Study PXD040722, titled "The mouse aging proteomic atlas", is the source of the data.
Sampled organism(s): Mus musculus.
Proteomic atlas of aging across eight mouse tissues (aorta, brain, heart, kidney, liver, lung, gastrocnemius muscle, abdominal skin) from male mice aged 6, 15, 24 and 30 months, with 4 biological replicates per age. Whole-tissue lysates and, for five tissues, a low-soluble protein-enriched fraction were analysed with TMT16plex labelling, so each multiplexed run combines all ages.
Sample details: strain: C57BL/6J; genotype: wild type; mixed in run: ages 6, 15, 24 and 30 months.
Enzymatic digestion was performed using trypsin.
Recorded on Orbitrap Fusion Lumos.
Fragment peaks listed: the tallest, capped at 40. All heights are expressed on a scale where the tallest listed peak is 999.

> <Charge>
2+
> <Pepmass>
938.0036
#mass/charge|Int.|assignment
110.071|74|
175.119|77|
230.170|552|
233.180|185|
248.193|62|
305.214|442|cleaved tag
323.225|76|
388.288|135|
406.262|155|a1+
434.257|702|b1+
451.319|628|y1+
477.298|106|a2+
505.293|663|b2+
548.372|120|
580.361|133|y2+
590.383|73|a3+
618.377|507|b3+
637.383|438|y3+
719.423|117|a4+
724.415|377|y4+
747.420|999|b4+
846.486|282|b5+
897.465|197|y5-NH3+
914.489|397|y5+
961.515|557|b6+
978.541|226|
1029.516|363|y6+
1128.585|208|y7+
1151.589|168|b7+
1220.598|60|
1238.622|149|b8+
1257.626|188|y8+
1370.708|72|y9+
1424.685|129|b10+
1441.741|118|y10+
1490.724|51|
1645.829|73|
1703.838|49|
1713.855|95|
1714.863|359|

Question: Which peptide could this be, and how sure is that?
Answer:
* (+304.21)-EALEVDW(+3.99)SGEK(+304.21) - 90%

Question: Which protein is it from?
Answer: SUMO-activating enzyme subunit 1 (Sae1, Q9R1T2), residues 222 to 232.